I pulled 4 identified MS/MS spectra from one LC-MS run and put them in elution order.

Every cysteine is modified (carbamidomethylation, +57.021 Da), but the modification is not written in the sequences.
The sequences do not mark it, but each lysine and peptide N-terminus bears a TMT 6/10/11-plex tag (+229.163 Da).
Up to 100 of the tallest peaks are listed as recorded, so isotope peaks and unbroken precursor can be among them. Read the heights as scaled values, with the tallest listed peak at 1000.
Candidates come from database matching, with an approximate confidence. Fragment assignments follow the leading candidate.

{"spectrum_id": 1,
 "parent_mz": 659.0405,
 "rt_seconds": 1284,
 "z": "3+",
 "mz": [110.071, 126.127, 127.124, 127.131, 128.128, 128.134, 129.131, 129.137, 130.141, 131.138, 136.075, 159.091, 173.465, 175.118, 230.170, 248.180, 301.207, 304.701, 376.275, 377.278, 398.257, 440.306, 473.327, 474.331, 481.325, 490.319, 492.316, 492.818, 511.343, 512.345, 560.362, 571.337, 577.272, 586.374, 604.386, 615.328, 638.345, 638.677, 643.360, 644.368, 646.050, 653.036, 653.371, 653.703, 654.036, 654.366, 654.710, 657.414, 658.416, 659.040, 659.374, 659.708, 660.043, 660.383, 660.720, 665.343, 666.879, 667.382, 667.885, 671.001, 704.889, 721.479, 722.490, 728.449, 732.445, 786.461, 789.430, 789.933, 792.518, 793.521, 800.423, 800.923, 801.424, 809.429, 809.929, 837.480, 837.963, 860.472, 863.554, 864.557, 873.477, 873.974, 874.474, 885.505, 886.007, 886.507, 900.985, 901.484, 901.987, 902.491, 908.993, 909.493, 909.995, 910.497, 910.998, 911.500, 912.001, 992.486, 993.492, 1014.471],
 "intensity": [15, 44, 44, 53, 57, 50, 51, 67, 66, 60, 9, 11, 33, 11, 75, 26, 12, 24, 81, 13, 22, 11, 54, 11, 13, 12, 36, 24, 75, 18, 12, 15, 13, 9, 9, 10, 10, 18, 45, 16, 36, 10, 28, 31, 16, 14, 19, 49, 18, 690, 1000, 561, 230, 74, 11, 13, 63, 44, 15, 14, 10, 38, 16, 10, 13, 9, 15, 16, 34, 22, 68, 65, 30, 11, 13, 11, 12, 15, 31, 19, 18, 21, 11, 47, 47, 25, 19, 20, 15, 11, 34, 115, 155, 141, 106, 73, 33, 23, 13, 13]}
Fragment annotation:
reporter	126.127
reporter	127.124
reporter	127.131
reporter	128.128
reporter	128.134
reporter	129.131
reporter	129.137
reporter	130.141
reporter	131.138
Imm-Y	136.075
tag ion	230.170
b1	301.207
y1	376.275
y1 M+1	377.278
y4^2	481.325
y3-H2O	586.374
y3	604.386
b4	643.360
b4 M+1	644.368
prec-H2O^3	653.036
prec^3	659.040
prec^3 M+1	659.374
prec^3 M+2	659.708
prec^3 M+3	660.043
y7^2	666.879
y7^2 M+1	667.382
y7^2 M+2	667.885
b10^2	800.423
b10^2 M+1	800.923
b10^2 M+2	801.424
y10^2	837.963
b7	1014.471
Candidate peptides:
  ALNDYADKLDK plus a sodium ion in place of a proton (+21.982 Da), site not determined [90%]
Organism: Chaetomium thermophilum

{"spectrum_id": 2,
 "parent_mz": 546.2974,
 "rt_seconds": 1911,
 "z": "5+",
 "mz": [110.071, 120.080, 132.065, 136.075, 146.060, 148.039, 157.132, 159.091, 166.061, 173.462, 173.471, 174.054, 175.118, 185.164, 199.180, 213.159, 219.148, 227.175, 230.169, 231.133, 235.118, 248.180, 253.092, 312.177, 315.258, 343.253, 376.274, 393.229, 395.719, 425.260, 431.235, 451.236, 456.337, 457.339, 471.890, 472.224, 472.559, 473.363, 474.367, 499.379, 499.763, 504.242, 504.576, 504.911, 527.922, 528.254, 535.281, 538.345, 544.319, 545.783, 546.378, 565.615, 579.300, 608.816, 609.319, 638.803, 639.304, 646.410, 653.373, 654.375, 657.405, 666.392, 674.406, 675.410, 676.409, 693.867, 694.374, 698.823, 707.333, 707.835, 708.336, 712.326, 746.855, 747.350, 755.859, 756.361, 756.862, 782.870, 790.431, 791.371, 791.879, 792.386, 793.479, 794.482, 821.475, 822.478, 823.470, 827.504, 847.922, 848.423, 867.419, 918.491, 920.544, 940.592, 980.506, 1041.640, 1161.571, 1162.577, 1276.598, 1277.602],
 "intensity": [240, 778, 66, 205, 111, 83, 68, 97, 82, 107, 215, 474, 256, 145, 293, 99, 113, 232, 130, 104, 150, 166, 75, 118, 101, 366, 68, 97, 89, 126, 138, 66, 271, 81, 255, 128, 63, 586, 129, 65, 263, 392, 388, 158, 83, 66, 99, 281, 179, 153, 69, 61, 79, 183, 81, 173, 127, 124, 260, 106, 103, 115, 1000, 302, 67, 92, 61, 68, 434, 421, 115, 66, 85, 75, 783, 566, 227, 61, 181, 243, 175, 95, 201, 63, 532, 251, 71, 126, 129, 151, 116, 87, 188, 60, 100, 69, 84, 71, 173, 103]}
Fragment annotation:
Imm-H	110.071
Imm-F	120.080
Imm-W	159.091
y1	175.118
internal-VI-CO	185.164
internal-IL-CO	199.180
internal-VI	213.159
internal-IL	227.175
tag ion	230.169
internal-PH	235.118
internal-HD	253.092
y2	312.177
a1	315.258
b1	343.253
y6^2	395.719
y3	425.260
y7-NH3^2	451.236
b2	456.337
b2 M+1	457.339
y11^3	471.890
y11^3 M+1	472.224
y11^3 M+2	472.559
y12^3	504.242
y12^3 M+1	504.576
y12^3 M+2	504.911
y13^3	527.922
y13^3 M+1	528.254
y4	538.345
y14^3	565.615
y10^2	638.803
y10^2 M+1	639.304
a3	646.410
y5	653.373
y5 M+1	654.375
b3	674.406
b3 M+1	675.410
b3 M+2	676.409
y11-NH3^2	698.823
y11^2	707.333
y11^2 M+1	707.835
y11^2 M+2	708.336
y12-H2O^2	746.855
y12-H2O^2 M+1	747.350
y12^2	755.859
y12^2 M+1	756.361
y12^2 M+2	756.862
y13-NH3^2	782.870
y6	790.431
y13^2	791.371
y13^2 M+1	791.879
y13^2 M+2	792.386
a4	793.479
a4 M+1	794.482
b4	821.475
b4 M+1	822.478
y14^2	847.922
y14^2 M+1	848.423
y7	918.491
b5	920.544
y9	1161.571
y9 M+1	1162.577
y10	1276.598
y10 M+1	1277.602
Candidate peptides:
  IIW[Dioxidation]FVILAPHDNEQHDLLHR [90%]
Organism: Chaetomium thermophilum | Order not fixed by the main ion series: N12-E13

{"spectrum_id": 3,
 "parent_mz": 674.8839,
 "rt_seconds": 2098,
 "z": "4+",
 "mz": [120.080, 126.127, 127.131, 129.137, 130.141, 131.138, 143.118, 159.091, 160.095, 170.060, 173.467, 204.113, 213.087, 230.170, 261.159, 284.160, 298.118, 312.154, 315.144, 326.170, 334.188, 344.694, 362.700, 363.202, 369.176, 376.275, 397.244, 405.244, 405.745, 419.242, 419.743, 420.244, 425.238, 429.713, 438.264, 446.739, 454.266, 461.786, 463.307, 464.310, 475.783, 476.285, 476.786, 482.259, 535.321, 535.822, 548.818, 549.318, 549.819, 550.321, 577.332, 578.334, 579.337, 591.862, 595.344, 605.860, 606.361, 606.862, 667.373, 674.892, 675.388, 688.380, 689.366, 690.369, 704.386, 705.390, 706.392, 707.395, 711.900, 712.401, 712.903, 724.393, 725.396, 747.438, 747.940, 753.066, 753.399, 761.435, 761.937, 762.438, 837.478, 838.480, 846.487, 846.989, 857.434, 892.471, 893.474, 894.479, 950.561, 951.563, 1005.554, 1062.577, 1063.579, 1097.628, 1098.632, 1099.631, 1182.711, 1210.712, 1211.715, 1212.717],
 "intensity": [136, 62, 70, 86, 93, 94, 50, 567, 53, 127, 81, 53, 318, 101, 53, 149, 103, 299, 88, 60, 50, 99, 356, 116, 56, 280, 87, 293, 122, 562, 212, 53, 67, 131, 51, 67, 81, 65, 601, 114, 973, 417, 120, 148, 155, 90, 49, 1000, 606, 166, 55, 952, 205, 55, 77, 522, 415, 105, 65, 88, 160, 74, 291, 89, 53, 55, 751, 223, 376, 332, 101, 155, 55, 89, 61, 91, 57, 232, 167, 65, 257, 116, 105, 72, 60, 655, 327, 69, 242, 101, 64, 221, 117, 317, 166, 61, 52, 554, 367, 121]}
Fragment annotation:
Imm-F	120.080
reporter	126.127
reporter	127.131
reporter	129.137
reporter	130.141
reporter	131.138
Imm-W	159.091
Imm-W M+1	160.095
internal-PD	213.087
tag ion	230.170
internal-LF	261.159
internal-PDV	312.154
internal-WQ	315.144
internal-LPD	326.170
b5^2	334.188
y4-H2O^2	344.694
b6^2	362.700
b6^2 M+1	363.202
y1	376.275
b7^2	419.242
b7^2 M+1	419.743
b7^2 M+2	420.244
internal-LPDV	425.238
b2	438.264
y5^2	446.739
y2	463.307
y2 M+1	464.310
b8^2	475.783
b8^2 M+1	476.285
b8^2 M+2	476.786
internal-PDVIG	482.259
b9^2	549.318
b9^2 M+1	549.819
b9^2 M+2	550.321
y3	578.334
y3 M+1	579.337
internal-PDVIGI	595.344
b10^2	605.860
b10^2 M+1	606.361
b10^2 M+2	606.862
b5	667.373
y4-H2O	688.380
y4-NH3	689.366
y4-NH3 M+1	690.369
y4	706.392
y4 M+1	707.395
b12^2	711.900
b12^2 M+1	712.401
b12^2 M+2	712.903
b6	724.393
b6 M+1	725.396
b13^2	761.435
b13^2 M+1	761.937
b13^2 M+2	762.438
b7	837.478
b7 M+1	838.480
b15^2	846.487
b15^2 M+1	846.989
y5	892.471
y5 M+1	893.474
y5 M+2	894.479
b8	950.561
b8 M+1	951.563
y6	1005.554
y7	1062.577
y7 M+1	1063.579
b9	1097.628
b9 M+1	1098.632
b9 M+2	1099.631
a10	1182.711
b10	1210.712
b10 M+1	1211.715
b10 M+2	1212.717
Candidate peptides:
  AHTGAGILFLPDVIGIWQN[Deamidated]SK [99%]
Organism: Chaetomium thermophilum | Order not fixed by the main ion series: A1-H2, T3-A5, P11-D12

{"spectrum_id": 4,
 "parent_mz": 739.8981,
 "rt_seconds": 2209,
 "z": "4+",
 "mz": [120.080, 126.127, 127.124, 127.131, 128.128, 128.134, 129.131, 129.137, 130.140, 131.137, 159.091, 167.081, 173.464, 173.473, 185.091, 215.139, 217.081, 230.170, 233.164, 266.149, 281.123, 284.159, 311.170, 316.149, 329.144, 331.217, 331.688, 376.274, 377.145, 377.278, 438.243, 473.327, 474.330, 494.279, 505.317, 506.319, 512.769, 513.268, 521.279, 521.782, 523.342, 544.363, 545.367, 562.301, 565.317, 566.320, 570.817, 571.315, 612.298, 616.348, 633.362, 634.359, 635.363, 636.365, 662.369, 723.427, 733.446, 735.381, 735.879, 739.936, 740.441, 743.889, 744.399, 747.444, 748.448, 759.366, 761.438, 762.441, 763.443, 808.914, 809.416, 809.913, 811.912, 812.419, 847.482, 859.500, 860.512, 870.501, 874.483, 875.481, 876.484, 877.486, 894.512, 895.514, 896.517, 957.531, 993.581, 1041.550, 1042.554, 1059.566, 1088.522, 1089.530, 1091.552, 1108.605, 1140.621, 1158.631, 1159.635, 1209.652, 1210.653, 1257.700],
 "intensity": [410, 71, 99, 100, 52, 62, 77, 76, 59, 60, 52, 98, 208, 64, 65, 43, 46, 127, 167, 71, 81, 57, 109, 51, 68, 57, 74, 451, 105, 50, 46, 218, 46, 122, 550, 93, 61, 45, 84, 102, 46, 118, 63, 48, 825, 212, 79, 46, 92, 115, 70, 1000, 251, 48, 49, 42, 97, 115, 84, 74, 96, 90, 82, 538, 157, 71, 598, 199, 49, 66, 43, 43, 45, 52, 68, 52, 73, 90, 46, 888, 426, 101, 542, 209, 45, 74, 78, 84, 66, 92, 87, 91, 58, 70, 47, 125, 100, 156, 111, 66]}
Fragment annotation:
Imm-F	120.080
reporter	126.127
reporter	127.124
reporter	127.131
reporter	128.128
reporter	128.134
reporter	129.131
reporter	129.137
reporter	130.140
reporter	131.137
internal-PS-H2O	167.081
internal-PS	185.091
internal-IT	215.139
internal-TD	217.081
tag ion	230.170
internal-PSV-H2O	266.149
internal-PSV	284.159
internal-PVN	311.170
internal-TDV	316.149
internal-VND	329.144
b1	331.217
y1	376.274
internal-NDF	377.145
y1 M+1	377.278
b2	494.279
y2	505.317
y2 M+1	506.319
b3	565.317
b3 M+1	566.320
internal-PSVVND	612.298
y3-H2O	616.348
y3	634.359
y3 M+1	635.363
y3 M+2	636.365
b4	662.369
a5	733.446
y4	747.444
y4 M+1	748.448
b5	761.438
b5 M+1	762.441
b5 M+2	763.443
a6	847.482
b6	875.481
b6 M+1	876.484
b6 M+2	877.486
y5	894.512
y5 M+1	895.514
y5 M+2	896.517
y6	993.581
b8-H2O	1041.550
b8-H2O M+1	1042.554
b8	1059.566
y7	1108.605
b9-H2O	1140.621
b9	1158.631
b9 M+1	1159.635
y8	1209.652
y8 M+1	1210.653
b10	1257.700
Candidate peptides:
  TYAPVNPSVVNDFITDVFIEEK selected as M+1 [99%]
Organism: Chaetomium thermophilum | Order not fixed by the main ion series: P7-S8, N11-I14

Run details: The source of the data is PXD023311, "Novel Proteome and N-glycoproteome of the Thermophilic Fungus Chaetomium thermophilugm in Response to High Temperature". The sample was prepared from Thermochaetoides thermophila. Cleaved with trypsin. Mass spectrometer: Q Exactive Plus. Fragmentation method: HCD.